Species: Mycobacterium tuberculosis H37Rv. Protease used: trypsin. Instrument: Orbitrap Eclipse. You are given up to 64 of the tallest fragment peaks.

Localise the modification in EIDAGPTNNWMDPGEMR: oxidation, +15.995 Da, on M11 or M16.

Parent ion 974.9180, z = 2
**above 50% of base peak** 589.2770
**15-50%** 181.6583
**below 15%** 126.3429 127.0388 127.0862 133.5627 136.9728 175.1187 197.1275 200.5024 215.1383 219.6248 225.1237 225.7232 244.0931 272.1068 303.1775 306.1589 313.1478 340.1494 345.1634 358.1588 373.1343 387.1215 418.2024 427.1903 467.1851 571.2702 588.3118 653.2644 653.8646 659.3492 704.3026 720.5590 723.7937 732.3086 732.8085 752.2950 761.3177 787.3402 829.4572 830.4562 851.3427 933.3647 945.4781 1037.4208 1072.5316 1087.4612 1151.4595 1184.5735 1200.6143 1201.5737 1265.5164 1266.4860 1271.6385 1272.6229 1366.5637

y2 at 306.1589, y5 at 589.2770 and y6 at 704.3026 will fit M11 but will not fit M16. Localized to M11: EIDAGPTNNWM[+15.9949]DPGEMR.

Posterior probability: 0.90
Matched peaks:
175.1187: y1
306.1589: y2
589.2770: y5
704.3026: y6
851.3427: y7
1037.4208: y8
1151.4595: y9
1265.5164: y10
1366.5637: y11
732.3086: y12^2
358.1588: b3
571.2702: y5-18
1087.4612: y9-64
723.7937: y12-17^2
752.2950: y13-17^2
787.3402: y14-18^2
225.1237: b2-18
340.1494: b3-18
215.1383: a2
244.0931: int(DAG)
732.8085: y12^2 13C